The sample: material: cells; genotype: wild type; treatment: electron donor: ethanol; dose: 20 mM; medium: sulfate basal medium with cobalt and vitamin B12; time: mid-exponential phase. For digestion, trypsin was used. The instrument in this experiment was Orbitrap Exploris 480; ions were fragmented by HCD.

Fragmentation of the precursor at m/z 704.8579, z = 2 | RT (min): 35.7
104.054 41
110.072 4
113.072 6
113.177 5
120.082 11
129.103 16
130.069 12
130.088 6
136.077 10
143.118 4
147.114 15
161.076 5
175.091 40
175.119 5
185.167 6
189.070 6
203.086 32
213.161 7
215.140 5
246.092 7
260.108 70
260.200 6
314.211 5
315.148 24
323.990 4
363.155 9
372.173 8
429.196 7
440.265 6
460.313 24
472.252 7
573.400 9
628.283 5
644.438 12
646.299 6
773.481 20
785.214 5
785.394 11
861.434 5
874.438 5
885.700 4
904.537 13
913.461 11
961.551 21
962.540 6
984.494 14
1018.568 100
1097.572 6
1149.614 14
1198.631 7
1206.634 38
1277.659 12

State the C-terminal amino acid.
Lysine, i.e. K.

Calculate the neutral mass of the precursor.
The expression (m/z − 1.00728) × 2 evaluates to 1407.701 Da.

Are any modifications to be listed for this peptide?
No, there is none to report.

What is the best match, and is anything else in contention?
MAGMGGMEALSLIK (99%)

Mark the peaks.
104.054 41 imm(M)
110.072 4 ?
113.072 6 ?
113.177 5 ?
120.082 11 ?
129.103 16 y1-H2O
130.069 12 ?
130.088 6 y1-NH3
136.077 10 ?
143.118 4 ?
147.114 15 y1
161.076 5 int(GM-CO)
175.091 40 a2
175.119 5 ?
185.167 6 ?
189.070 6 int(GM)
203.086 32 b2
213.161 7 ?
215.140 5 ?
246.092 7 int(GMG)
260.108 70 b3
260.200 6 y2
314.211 5 int(LSL)
315.148 24 ?
323.990 4 ?
363.155 9 ?
372.173 8 ?
429.196 7 ?
440.265 6 ?
460.313 24 y4
472.252 7 ?
573.400 9 y5
628.283 5 ?
644.438 12 y6
646.299 6 ?
773.481 20 y7
785.214 5 ?
785.394 11 ?
861.434 5 ?
874.438 5 ?
885.700 4 ?
904.537 13 y8
913.461 11 ?
961.551 21 y9
962.540 6 ?
984.494 14 ?
1018.568 100 y10
1097.572 6 ?
1149.614 14 y11
1198.631 7 ?
1206.634 38 y12
1277.659 12 y13

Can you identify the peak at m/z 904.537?
m/z 904.537 is identified as y8, representing the last 8 residues (MEALSLIK), charge 1+.

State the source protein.
Two-component system response regulator (C3Y92_09030, A0A4P6HMY4, Solidesulfovibrio carbinolicus), residues 56 to 69.

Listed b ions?
b2 and b3.